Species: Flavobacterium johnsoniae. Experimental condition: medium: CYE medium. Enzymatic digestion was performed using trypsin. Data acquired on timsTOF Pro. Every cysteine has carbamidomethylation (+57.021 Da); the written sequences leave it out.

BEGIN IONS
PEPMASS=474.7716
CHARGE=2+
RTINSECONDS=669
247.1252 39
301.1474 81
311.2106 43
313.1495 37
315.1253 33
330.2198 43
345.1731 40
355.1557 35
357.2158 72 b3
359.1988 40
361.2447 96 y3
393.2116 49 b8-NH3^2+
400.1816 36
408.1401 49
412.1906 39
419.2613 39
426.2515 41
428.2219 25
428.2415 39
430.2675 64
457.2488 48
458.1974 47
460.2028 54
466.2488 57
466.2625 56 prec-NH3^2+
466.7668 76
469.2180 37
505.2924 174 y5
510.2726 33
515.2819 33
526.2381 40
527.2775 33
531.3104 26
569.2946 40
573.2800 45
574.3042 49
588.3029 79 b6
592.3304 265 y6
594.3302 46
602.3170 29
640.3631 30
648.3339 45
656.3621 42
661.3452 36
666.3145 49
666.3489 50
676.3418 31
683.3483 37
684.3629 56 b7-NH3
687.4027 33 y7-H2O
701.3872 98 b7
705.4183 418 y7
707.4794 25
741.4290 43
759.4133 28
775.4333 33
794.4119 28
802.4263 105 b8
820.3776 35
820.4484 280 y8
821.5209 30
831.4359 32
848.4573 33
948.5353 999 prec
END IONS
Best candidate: KDISSGLTK [99%]
Theoretical neutral mass: 947.5288 Da; Error: -0.1 ppm; Bonds covered: 7 of 8; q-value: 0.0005; Stretches of unproven order: S5-G6